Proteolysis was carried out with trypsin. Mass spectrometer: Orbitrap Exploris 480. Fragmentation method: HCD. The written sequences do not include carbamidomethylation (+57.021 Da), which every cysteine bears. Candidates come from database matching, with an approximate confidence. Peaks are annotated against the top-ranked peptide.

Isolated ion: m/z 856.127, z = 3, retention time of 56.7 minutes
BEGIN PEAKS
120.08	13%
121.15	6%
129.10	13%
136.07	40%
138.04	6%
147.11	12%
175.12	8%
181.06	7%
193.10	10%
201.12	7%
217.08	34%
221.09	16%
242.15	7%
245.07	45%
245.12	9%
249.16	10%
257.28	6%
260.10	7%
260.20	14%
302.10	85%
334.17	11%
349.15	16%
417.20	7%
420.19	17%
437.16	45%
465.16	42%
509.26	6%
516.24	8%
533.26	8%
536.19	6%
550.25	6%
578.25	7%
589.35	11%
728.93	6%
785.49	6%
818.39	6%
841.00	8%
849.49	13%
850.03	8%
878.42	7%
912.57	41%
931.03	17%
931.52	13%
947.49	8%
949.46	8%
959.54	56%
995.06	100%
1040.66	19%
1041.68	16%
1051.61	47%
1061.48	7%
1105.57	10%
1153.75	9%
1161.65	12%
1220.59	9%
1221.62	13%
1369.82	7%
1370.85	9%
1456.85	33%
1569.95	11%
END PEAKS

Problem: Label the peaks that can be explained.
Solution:
y1 +K 147.11
y2 +L 260.20
y5 +SIE 589.35
y8 +PLL 912.57
y9 +K 1040.66
y10 +I 1153.75
y12 +SE 1369.82
y13 +S 1456.85
y13^2 728.93
y14 +I 1569.95
y15^2 +Q 849.49
y16^2 +Y 931.03
y17^2 +G 959.54
y18^2 +A 995.06
y19^2 +I 1051.61
y21^2 +GY 1161.65
b2 +DE 245.07
b3 +G 302.10
b4 +Y 465.16
b5 +I 578.25
y1-H2O 129.10
y15-NH3^2 841.00
a2 217.08
a4 437.16
a5 550.25
int. GY-CO 193.10
int. IS 201.12
int. GY 221.09
int. QI 242.15
int. GYI 334.17
int. GYQ 349.15
int. AGYQ 420.19
Y immonium 136.07

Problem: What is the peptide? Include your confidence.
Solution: DEGYIAGYQISSEIKPLLSIELK - 99%

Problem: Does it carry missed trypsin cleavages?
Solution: Zero missed sites.

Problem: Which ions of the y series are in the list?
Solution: y1, y2, y5, y8, y9, y10, y12, y13, y14, y15, y16, y17, y18, y19 and y21.

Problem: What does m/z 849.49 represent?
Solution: The peak at m/z 849.49 is assigned to y15^2, which represents the last 15 residues (QISSEIKPLLSIELK), charge 2+.

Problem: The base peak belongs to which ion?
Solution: Identity of m/z 995.06: y18^2 - the last 18 residues (AGYQISSEIKPLLSIELK), charge 2+.